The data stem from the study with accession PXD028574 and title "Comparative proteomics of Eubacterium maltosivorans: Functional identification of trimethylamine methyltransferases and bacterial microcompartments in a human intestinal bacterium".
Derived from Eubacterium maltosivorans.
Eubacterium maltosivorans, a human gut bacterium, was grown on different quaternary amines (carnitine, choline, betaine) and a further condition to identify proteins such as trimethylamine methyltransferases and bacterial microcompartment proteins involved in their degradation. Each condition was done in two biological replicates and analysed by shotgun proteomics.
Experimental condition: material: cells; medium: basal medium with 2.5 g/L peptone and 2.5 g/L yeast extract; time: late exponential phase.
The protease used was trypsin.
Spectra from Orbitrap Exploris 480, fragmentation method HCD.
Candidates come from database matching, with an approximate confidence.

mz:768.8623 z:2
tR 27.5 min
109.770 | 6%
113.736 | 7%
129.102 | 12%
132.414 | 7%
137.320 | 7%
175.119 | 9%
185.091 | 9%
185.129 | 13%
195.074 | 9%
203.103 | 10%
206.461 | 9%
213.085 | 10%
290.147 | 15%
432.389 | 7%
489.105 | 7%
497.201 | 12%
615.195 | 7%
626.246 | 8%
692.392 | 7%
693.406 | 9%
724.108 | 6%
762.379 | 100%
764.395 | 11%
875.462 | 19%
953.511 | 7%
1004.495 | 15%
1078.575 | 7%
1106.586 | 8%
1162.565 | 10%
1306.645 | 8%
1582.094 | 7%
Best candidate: ETGSGTEIPLFDDR (firm)
Elemental formula: C65H101N17O26 | Precursor error: -0.2 ppm | Bonds covered: 7 of 13 | Protein's organism: Eubacterium maltosivorans | Residues the ladder does not order: E1-T2, G3-S4, G5-T6, P9-D12
Ion assignments: 175.12 (y1), 290.15 (y2), 762.38 (y6), 875.46 (y7), 1004.50 (y8), 1162.57 (y10), 1306.65 (y12), 213.09 (b2-H2O), 203.10 (a2)